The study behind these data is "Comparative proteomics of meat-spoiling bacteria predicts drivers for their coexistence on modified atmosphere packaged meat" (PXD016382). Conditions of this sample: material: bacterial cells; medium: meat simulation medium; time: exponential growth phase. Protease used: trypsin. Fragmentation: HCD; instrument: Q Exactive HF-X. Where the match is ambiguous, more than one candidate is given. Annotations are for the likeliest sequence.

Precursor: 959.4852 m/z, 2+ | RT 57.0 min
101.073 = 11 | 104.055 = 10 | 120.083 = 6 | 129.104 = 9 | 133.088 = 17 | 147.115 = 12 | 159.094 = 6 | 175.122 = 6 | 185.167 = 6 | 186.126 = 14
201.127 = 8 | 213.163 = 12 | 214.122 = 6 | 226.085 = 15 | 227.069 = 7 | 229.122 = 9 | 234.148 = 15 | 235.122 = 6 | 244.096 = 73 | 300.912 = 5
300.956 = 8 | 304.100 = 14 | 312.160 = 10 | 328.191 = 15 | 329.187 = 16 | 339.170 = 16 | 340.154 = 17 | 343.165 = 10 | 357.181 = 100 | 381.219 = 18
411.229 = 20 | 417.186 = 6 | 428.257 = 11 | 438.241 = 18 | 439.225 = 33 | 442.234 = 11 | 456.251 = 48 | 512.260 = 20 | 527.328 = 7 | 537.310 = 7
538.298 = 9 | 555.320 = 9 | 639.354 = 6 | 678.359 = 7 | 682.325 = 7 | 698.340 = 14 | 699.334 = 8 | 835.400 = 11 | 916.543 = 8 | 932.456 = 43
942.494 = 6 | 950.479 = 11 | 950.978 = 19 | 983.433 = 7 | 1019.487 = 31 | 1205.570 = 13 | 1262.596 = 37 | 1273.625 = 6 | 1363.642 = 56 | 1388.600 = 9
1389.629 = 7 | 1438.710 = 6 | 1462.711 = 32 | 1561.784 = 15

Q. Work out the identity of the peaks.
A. 147.115 [y1], 234.148 [y2], 381.219 [y3], 512.260 [y4], 698.340 [y5], 835.400 [y6], 932.456 [y7], 1019.487 [y8], 1205.570 [y9], 1262.596 [y10], 1363.642 [y11], 682.325 [y11²⁺], 1462.711 [y12], 1561.784 [y13], 244.096 [b2], 357.181 [b3], 456.251 [b4], 555.320 [b5], 129.104 [y1-H2O], 226.085 [b2-H2O], 227.069 [b2-NH3], 339.170 [b3-H2O], 340.154 [b3-NH3], 438.241 [b4-H2O], 439.225 [b4-NH3], 537.310 [b5-H2O], 538.298 [b5-NH3], 101.073 [a1], 329.187 [a3], 428.257 [a4], 527.328 [a5], 950.479 [p-H2O²⁺], 185.167 [internal IV-CO], 201.127 [internal VT], 213.163 [internal IV], 229.122 [internal DI], 235.122 [internal PH], 328.191 [internal DIV], 104.055 [immonium M], 120.083 [immonium F], 159.094 [immonium W], 950.978 [p-H2O²⁺ iso1]

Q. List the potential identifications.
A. QDIVVTGWSPHWMFSK
Estimated confidence: 99%
Other possibilities: none

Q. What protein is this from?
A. ABC transporter permease/substrate binding protein (KII88_02835, A0AB35FXZ7, Leuconostoc gelidum), residues 472 to 487; it is shared, with other genes numbering 3.